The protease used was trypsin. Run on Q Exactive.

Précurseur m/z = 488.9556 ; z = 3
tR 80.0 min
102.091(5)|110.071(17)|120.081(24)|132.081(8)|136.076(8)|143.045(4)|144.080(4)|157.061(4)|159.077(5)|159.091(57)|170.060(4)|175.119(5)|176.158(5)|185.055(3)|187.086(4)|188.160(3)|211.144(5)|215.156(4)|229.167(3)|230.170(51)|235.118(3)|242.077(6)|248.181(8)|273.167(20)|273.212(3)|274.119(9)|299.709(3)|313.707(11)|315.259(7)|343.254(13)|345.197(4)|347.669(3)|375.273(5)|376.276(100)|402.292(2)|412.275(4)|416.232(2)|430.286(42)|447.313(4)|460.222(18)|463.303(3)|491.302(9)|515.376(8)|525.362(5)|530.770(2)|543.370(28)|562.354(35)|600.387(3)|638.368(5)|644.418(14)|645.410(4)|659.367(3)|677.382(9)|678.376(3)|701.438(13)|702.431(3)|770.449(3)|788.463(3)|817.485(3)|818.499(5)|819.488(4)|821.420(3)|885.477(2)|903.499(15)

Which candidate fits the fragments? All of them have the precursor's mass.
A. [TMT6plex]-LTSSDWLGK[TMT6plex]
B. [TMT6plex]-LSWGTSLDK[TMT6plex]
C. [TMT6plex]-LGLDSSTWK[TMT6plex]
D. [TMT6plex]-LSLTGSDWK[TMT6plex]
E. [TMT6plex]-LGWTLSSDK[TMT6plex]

Candidate D, [TMT6plex]-LSLTGSDWK[TMT6plex]. Matched b and y fragment ions: 2 for A, 4 for B, 4 for C, 9 for D and 3 for E.

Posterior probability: 0.99
Marked peaks:
y1: 376.276
y2: 562.354
y3: 677.382
b1: 343.254
b2: 430.286
b3: 543.370
b4: 644.418
b5: 701.438
b7: 903.499
y2-NH3^2: 273.167
y3-H2O: 659.367
b2-H2O: 412.275
b3-H2O: 525.362
a1: 315.259
a2: 402.292
a3: 515.376
internal-TG: 159.077
imm(W): 159.091
intact tag: 230.170